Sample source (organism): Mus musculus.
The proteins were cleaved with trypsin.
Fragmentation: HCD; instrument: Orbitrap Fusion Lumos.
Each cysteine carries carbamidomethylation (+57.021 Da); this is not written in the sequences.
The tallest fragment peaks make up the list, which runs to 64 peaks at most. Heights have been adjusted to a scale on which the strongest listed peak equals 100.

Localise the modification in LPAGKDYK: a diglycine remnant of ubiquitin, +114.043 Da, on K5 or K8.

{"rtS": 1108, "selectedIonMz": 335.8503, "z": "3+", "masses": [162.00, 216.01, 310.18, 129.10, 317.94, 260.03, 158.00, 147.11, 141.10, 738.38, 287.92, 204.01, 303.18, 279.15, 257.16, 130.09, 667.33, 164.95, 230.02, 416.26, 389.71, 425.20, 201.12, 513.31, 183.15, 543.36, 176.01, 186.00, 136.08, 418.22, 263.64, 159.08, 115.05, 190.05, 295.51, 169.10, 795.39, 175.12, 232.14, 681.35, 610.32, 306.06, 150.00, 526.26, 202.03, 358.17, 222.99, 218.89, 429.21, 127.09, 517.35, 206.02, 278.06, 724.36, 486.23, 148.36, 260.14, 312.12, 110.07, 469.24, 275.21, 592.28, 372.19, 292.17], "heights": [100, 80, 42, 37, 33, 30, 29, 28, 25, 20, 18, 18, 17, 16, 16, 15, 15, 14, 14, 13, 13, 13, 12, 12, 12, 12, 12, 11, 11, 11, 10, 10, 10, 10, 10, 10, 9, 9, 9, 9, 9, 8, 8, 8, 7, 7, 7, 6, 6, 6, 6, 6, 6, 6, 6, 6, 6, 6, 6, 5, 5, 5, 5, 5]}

Ion(s) y1 at 147.11, y2 at 310.18 and y3 at 425.20: match for K5, no match for K8. The modification lies on K5, hence LPAGK(gg)DYK.

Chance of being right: 99%
Annotation: {"y1-H2O": 129.10, "y1-NH3": 130.09, "imm Y": 136.08, "y1": 147.11, "a2": 183.15, "y2-H2O": 292.17, "y2": 310.18, "y3": 425.20, "y4": 667.33, "y5": 724.36, "y6": 795.39}